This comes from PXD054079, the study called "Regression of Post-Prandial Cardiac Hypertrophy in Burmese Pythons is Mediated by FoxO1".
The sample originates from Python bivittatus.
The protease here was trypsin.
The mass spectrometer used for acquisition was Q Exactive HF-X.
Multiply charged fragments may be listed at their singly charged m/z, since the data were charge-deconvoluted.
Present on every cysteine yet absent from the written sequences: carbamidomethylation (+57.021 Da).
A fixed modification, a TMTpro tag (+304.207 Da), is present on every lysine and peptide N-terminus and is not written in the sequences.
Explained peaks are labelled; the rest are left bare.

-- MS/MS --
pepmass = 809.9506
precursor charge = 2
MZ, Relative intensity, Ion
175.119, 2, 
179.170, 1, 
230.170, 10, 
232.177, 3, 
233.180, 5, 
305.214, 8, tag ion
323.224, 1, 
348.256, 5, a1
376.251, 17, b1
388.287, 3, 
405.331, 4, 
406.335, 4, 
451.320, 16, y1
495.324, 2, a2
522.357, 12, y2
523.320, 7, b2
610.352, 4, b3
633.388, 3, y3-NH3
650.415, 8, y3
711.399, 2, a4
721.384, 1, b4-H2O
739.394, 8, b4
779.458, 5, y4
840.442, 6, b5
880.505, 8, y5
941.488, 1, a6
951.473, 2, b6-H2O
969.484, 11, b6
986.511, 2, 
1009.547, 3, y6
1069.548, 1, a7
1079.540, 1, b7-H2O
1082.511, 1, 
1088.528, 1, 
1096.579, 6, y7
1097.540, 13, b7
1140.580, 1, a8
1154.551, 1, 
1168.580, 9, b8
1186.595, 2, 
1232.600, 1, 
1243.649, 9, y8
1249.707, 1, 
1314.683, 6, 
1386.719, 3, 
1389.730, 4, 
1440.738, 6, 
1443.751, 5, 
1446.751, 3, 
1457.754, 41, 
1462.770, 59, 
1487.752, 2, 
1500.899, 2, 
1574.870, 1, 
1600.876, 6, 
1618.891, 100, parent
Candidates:
  AFSETEQAK: almost certain
Share of listed intensity explained: 60%
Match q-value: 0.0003
Neutral mass: 1617.887 Da
Stretches of unproven order: none